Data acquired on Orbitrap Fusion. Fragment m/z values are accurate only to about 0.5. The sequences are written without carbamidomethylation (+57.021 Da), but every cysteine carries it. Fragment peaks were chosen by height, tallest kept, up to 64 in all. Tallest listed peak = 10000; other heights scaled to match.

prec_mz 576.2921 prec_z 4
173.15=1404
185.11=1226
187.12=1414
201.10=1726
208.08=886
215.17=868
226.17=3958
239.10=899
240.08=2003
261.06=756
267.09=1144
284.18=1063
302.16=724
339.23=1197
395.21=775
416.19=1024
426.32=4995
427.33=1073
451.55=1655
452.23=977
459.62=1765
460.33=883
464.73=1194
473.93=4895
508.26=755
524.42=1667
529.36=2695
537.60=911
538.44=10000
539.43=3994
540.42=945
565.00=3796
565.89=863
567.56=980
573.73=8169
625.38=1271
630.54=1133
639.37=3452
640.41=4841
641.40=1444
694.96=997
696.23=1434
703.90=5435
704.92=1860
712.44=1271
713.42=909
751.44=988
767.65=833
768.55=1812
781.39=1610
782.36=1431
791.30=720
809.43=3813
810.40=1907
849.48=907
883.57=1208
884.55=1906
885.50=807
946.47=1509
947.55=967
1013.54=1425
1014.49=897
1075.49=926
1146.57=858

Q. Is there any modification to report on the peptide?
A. Yes. What should be reported: a heavy SILAC label on R4 and a heavy SILAC label on K20.

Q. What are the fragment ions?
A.
  226.17 y2
  339.23 y3
  426.32 y4
  640.41 y6
  768.55 y7
  625.38 b5
  696.23 b6
  809.43 b7
  946.47 b8
  473.93 b8^2+
  1075.49 b9
  538.44 b9^2+
  1146.57 b10
  573.73 b10^2+
  639.37 b11^2+
  703.90 b12^2+
  751.44 y7-17
  508.26 b4-18
  791.30 b7-18
  565.00 b10-18^2+
  630.54 b11-18^2+
  694.96 b12-18^2+
  781.39 a7
  427.33 y4 iso1
  641.40 y6 iso1
  810.40 b7 iso1
  947.55 b8 iso1

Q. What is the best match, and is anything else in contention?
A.
1) EDDR(+10)VAIHEAMEQQTISIAK(+8)	very high, 99%

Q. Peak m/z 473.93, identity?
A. The ion b8^2+ gives the peak at m/z 473.93; it corresponds to the first 8 residues (EDDRVAIH), charge 2+.

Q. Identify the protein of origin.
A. DNA replication licensing factor MCM5 (MCM5, P33992), residues 452 to 471.

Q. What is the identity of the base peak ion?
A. The peak at m/z 538.44 is assigned to b9^2+, which represents the first 9 residues (EDDRVAIHE), charge 2+.

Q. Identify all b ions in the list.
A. b5, b6, b7, b8, b9, b10, b11 and b12.